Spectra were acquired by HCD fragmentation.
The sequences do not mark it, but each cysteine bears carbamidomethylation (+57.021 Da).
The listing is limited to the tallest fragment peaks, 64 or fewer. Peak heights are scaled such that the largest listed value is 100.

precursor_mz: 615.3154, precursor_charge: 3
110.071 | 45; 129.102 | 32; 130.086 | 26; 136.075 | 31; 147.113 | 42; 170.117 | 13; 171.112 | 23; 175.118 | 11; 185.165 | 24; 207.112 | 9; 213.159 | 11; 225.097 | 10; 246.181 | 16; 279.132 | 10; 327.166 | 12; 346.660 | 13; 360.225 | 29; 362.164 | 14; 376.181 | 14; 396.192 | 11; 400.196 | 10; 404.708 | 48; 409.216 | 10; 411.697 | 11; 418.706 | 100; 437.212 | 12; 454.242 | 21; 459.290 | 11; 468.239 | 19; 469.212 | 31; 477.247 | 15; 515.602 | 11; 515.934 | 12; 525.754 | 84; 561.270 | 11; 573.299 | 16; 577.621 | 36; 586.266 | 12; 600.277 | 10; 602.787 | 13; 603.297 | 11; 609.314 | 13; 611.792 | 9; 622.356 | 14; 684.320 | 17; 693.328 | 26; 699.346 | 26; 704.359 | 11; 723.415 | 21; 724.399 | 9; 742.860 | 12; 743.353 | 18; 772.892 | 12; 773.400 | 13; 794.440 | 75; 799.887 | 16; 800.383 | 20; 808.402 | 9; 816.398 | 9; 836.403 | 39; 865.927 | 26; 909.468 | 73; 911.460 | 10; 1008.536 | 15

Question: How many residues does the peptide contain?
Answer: 16 residues in total.

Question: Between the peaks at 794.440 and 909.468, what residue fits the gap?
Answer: A difference of 115.028 is observed; it matches asparagine (N) with deamidation, residue mass 115.027.

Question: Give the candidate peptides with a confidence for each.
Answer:
  IGEHYVHVN[Deamidated]ATYVNVK, confident

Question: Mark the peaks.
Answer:
418.71: b7++
525.75: b9++
794.44: y7+
909.47: y8+
110.07: imm(H)
147.11: y1+
836.40: b7+
577.62: y15+++
129.10: y1-H2O+
136.08: imm(Y)
360.23: y3+
699.35: b6+
865.93: y15++
130.09: y1-NH3+
693.33: b12++
171.11: b2+
800.38: b14++ 13C
468.24: b8++
684.32: b12-H2O++
246.18: y2+
573.30: y10++
799.89: b14++
1008.54: y9+
622.36: y5+
602.79: b11-H2O++
609.31: precursor-H2O+++
773.40: y13++ 13C
515.93: y13+++ 13C
772.89: y13++
742.86: b13++
437.21: b4+
515.60: y13+++
561.27: b10++
704.36: y12++
459.29: y4+
400.20: int(HYV)
409.22: a4+
600.28: b5+
611.79: b11++